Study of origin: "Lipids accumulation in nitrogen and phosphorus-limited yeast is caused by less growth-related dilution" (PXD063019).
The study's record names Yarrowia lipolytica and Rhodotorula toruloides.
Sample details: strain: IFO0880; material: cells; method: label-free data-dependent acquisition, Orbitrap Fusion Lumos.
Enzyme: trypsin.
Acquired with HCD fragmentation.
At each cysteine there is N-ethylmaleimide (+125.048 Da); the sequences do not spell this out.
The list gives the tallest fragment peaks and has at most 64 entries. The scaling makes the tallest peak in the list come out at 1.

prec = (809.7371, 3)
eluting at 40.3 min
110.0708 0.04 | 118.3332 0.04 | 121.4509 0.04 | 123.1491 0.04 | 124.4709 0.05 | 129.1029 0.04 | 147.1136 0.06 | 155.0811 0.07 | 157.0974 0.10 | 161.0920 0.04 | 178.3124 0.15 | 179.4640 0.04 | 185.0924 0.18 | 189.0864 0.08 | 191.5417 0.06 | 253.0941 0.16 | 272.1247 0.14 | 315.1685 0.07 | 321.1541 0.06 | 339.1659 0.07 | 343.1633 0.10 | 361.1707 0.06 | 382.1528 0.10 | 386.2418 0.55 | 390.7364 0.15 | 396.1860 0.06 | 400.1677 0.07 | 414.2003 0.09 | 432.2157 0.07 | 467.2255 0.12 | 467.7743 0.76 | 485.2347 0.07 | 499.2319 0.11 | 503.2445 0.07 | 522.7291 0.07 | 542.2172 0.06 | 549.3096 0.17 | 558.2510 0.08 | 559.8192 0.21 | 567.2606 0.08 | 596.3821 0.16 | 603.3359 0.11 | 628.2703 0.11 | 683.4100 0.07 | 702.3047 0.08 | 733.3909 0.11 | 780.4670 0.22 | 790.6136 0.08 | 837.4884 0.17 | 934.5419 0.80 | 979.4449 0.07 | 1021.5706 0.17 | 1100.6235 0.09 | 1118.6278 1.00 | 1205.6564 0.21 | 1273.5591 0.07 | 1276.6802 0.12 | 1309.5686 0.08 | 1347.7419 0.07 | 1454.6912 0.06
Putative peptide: TSTAAASTSNSTAASPSPGPSPIPAAK - 99%
Modifications: none
Calculated mass: 2426.1925 Da
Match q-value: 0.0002
Source protein: Transcription elongation factor (FGENESH: predicted gene_2.605, A0A0K3CAK6)
Organism: Rhodotorula toruloides
Order taken from the database: T1-S2, T3-A4, S7-S11, P22-I23, P24-A26
Peak labels: 147.11 [y1]; 386.24 [y4]; 596.38 [y6]; 683.41 [y7]; 780.47 [y8]; 390.74 [y8++]; 837.49 [y9]; 934.54 [y10]; 467.77 [y10++]; 1021.57 [y11]; 1118.63 [y12]; 559.82 [y12++]; 1205.66 [y13]; 603.34 [y13++]; 1276.68 [y14]; 1347.74 [y15]; 189.09 [b2]; 361.17 [b4]; 432.22 [b5]; 503.24 [b6]; 979.44 [b11]; 1309.57 [b15]; 129.10 [y1-H2O]; 1100.62 [y12-H2O]; 272.12 [b3-H2O]; 343.16 [b4-H2O]; 414.20 [b5-H2O]; 485.23 [b6-H2O]; 161.09 [a2]; 155.08 [int(PG)]; 157.10 [int(SP-CO)]; 185.09 [int(SP)]; 315.17 [int(TAAA)]; 339.17 [int(PSPG)]; 549.31 [int(PGPSPI)]